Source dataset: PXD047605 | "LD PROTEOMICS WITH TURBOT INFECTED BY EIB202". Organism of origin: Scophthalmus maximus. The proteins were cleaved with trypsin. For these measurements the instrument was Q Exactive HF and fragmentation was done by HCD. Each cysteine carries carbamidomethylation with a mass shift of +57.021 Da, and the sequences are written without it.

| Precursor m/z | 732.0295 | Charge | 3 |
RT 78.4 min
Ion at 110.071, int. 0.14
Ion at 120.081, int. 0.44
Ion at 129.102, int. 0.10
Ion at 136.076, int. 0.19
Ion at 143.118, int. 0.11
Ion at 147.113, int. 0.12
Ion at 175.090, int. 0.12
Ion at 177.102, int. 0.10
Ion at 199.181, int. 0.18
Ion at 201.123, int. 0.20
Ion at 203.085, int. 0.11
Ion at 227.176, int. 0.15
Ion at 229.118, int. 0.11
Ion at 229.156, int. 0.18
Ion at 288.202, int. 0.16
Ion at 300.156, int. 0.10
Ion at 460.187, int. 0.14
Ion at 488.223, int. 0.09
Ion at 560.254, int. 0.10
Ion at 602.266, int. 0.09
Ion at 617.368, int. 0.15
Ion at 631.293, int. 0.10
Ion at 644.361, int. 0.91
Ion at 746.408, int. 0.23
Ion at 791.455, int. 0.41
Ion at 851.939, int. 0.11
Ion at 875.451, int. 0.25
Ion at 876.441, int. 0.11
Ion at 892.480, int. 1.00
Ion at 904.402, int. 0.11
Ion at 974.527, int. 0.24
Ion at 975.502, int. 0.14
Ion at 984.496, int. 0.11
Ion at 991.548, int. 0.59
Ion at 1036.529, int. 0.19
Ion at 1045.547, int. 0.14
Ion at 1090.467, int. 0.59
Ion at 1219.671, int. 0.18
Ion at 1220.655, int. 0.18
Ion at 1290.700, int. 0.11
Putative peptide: MASAGAAACIADIVTFPLDTAK (probable, 90%)
PTMs: only the fixed ones | Elemental formula: C95H156N24O31S2 | Monoisotopic mass: 2193.0810 Da | Mass error: -6.5 ppm | Share of listed intensity explained: 62% | Stretches of unproven order: M1-A2, S3-A7, C9-I10, A11-D12, T15-F16, P17-A21
Assigned peaks:
120.081: imm(F)
129.102: y1-H2O
147.113: y1
175.090: a2
201.123: y2-NH3
203.085: b2
229.118: DI internal
300.156: IAD internal
460.187: CIAD internal
560.254: b7
631.293: b8
644.361: y6
875.451: y8-NH3
892.480: y8
904.402: b10
974.527: y9-NH3
991.548: y9
1090.467: b12
1290.700: y12